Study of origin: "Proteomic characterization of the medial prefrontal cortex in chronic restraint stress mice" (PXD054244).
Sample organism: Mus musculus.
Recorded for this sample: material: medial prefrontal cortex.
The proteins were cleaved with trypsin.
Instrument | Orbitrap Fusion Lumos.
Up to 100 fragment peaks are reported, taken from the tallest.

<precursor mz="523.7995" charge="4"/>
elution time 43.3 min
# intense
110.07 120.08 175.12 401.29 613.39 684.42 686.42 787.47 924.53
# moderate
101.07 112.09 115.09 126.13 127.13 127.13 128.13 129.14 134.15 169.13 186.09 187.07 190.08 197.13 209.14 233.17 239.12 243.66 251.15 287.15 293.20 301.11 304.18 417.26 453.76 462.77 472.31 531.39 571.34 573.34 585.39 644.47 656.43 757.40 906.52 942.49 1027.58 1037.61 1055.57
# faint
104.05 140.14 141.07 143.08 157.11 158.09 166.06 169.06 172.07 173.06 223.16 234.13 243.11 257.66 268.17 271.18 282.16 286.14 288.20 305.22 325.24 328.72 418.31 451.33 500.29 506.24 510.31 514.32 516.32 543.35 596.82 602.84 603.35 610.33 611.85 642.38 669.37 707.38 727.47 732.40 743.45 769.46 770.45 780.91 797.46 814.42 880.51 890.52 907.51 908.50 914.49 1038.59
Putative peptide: LFRPVAADGQLHTLGDLLR - very high
Molecular formula: C94H154N28O26 | Monoisotopic mass: 2091.1589 Da | Precursor error: +4.8 ppm | Intensity explained: 69% | Backbone bonds with an ion: 14 of 18 | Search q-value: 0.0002 | Source protein: Autophagy protein 5 (Atg5, Q99J83) | Organism: Mus musculus
Peak labels:
mz,ion
101.07,Imm-Q
110.07,Imm-H
112.09,Imm-R-NH3
115.09,internal AA-CO
120.08,Imm-F
143.08,internal AA
157.11,y1-H2O
158.09,y1-NH3
169.13,internal PV-CO
173.06,internal DG
175.12,y1
186.09,internal GQ
187.07,internal AD
197.13,internal PV
209.14,b3++
223.16,internal LH-CO
233.17,a2
239.12,internal HT
251.15,internal LH
257.66,b4++
268.17,internal PVA
271.18,y2-NH3
286.14,internal LGD
288.20,y2
301.11,internal DGQ
304.18,internal FR
401.29,y3
417.26,b3
453.76,y8-H2O++
462.77,y8++
510.31,y9-H2O++
514.32,b4
516.32,y4
573.34,y5
585.39,a5
602.84,y11-H2O++
603.35,y11-H2O++ M+1
611.85,y11++
613.39,b5
656.43,a6
684.42,b6
686.42,y6
769.46,y7-H2O
770.45,y7-NH3
787.47,y7
906.52,y8-H2O
924.53,y8
1027.58,a10
1037.61,y9
1055.57,b10